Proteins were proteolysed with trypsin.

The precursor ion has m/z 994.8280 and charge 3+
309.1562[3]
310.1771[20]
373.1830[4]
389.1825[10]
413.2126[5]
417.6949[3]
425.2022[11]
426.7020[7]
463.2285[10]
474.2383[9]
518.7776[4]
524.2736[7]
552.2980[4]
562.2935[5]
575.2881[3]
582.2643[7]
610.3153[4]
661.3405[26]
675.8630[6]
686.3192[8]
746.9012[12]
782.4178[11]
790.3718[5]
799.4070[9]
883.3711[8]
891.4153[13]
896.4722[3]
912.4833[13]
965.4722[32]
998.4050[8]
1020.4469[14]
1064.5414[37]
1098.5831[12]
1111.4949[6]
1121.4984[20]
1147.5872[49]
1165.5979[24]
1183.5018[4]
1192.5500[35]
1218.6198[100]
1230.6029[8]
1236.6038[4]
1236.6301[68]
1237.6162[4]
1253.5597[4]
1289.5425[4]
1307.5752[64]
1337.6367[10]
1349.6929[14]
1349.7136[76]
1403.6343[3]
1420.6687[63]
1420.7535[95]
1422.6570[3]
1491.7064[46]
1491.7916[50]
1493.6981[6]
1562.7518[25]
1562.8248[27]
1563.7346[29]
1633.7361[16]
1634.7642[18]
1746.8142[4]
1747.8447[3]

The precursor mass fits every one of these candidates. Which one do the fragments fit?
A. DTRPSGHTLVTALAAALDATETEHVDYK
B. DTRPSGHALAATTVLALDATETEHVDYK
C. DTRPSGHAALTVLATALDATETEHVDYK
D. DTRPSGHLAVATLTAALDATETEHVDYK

A

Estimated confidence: very high
Identified fragments: 310.1771 (y(2)), 373.1830 (b(3)), 417.6949 (b(8)-H2O^2+), 425.2022 (y(3)), 426.7020 (b(8)^2+), 474.2383 (b(9)-H2O^2+), 524.2736 (y(4)), 610.3153 (b(12)-NH3^2+), 661.3405 (y(5)), 790.3718 (y(6)), 891.4153 (y(7)), 965.4722 (b(9)), 1020.4469 (y(8)), 1064.5414 (b(10)), 1121.4984 (y(9)), 1147.5872 (b(11)-H2O), 1165.5979 (b(11)), 1192.5500 (y(10)), 1218.6198 (b(12)-H2O), 1236.6301 (b(12)), 1289.5425 (y(11)-H2O), 1307.5752 (y(11)), 1349.7136 (b(13)), 1403.6343 (y(12)-NH3), 1420.6687 (y(12)), 1420.7535 (b(14)), 1491.7064 (y(13)), 1491.7916 (b(15)), 1562.7518 (y(14)), 1562.8248 (b(16))